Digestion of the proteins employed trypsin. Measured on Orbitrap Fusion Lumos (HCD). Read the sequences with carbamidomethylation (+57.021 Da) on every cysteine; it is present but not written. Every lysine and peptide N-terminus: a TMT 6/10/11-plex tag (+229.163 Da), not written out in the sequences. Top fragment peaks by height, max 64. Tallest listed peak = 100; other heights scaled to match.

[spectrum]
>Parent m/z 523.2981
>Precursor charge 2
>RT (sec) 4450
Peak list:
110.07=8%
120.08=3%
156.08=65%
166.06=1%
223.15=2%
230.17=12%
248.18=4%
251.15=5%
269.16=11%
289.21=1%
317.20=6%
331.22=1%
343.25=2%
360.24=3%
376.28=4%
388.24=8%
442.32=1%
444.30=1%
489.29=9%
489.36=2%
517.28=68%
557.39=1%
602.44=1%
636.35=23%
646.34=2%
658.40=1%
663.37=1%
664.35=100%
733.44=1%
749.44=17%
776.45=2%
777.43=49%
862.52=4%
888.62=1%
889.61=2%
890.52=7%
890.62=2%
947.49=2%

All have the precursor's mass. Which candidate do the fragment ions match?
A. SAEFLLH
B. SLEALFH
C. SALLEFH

The answer is A, SAEFLLH.

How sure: very strong, 99%
Fragment matches: b4 664.35 | b3 517.28 | y1 156.08 | b5 777.43 | a4 636.35 | a5 749.44 | tag ion 230.17 | y2 269.16 | a3 489.29 | b2 388.24 | imm. H 110.07 | b6 890.52 | b1 317.20 | y2-H2O 251.15 | a6 862.52 | a2 360.24 | imm. F 120.08 | b4-H2O 646.34 | a1 289.21